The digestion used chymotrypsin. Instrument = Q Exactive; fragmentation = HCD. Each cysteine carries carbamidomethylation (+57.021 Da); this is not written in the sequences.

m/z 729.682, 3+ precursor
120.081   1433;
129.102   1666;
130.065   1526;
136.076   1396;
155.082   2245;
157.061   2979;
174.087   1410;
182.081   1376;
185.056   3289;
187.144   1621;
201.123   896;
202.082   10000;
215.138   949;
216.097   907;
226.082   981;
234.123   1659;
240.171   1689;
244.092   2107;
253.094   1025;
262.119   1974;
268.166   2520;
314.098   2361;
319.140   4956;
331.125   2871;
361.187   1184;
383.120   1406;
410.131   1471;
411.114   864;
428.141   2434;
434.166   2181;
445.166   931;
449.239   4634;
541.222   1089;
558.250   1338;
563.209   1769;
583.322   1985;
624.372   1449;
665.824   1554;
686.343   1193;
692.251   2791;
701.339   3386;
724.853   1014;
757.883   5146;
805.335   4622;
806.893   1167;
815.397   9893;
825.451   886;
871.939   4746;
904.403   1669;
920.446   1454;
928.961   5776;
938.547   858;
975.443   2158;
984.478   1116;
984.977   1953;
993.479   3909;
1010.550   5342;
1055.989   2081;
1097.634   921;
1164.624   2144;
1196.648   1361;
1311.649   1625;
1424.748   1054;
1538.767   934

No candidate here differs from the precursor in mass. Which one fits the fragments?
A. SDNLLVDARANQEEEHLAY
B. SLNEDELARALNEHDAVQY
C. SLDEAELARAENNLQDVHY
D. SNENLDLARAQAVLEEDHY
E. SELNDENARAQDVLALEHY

SNENLDLARAQAVLEEDHY (D). Ion types: b and y; matched: 1 for A, 2 for B, 4 for C, 19 for D and 2 for E.

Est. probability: 0.99
Ions assigned: y1 (182.08); y2 (319.14); y3 (434.17); y4 (563.21); y5 (692.25); y6 (805.34); y7 (904.40); y8 (975.44); y11++ (665.82); y12++ (701.34); y13++ (757.88); y14++ (815.40); y15++ (871.94); y16++ (928.96); y17++ (993.48); b2 (202.08); b3 (331.13); b4 (445.17); b5 (558.25); y16-NH3++ (920.45); y17-H2O++ (984.48); b2-NH3 (185.06); b3-NH3 (314.10); b4-NH3 (428.14); b5-NH3 (541.22); a2 (174.09); int NE-CO (216.10); int NE-H2O (226.08); int NE (244.09); int DH (253.09); imm. Y (136.08); y17-H2O++ isotope (984.98)